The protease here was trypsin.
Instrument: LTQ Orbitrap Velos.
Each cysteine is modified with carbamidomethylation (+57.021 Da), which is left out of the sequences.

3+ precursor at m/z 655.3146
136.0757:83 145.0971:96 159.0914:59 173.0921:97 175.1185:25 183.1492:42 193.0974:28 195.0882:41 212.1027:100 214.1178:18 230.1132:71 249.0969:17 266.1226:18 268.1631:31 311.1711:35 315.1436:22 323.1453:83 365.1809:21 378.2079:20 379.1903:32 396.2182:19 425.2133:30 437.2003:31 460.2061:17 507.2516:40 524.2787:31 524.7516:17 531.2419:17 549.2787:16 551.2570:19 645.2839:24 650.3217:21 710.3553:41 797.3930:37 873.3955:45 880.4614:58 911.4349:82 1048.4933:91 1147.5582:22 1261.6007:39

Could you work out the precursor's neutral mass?
1962.922 Da, where the mass equals 3 times (m/z − 1.00728).

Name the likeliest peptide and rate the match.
{"TAGYPNVNVHNFTTSWR": "strong, 90%"}

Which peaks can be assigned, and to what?
136.08: immonium Y, 145.10: a2, 159.09: immonium W, 173.09: b2, 175.12: y1, 212.10: b3-H2O, 214.12: internal NV, 230.11: b3, 311.17: internal PNV, 425.21: internal PNVN, 437.20: internal FTTS, 524.28: internal PNVNV, 524.75: y8++, 549.28: y4, 650.32: y5, 797.39: y6, 911.43: y7, 1048.49: y8, 1147.56: y9, 1261.60: y10

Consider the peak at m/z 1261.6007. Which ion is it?
The identity of the m/z 1261.6007 peak is y10: the last 10 residues (NVHNFTTSWR), charge 1+.

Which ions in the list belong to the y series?
y1, y4, y5, y6, y7, y8, y9 and y10.